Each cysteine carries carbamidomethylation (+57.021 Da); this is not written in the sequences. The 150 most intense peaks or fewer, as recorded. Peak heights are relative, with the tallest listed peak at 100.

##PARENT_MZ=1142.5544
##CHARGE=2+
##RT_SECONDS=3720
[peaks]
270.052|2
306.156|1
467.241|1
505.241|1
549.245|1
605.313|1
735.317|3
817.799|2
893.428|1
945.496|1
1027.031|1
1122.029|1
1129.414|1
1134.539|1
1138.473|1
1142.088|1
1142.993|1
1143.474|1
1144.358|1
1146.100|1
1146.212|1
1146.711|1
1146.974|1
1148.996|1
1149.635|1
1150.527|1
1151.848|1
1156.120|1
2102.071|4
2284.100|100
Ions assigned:
306.156 → y2
549.245 → y4
735.317 → y6
1027.031 → y19^2
605.313 → b5
893.428 → b9
2284.100 → p
Match: ACLFLGSGSVIHGLHGEQDMR, tentative, 60%; else something else, tentative, 40%
Precursor neutral mass: 2283.094 Da

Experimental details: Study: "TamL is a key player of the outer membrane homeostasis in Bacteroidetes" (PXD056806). Species: Flavobacterium johnsoniae. Sample conditions: medium: CYE medium. Protein digestion was performed with trypsin. Note that the instrument was timsTOF Pro.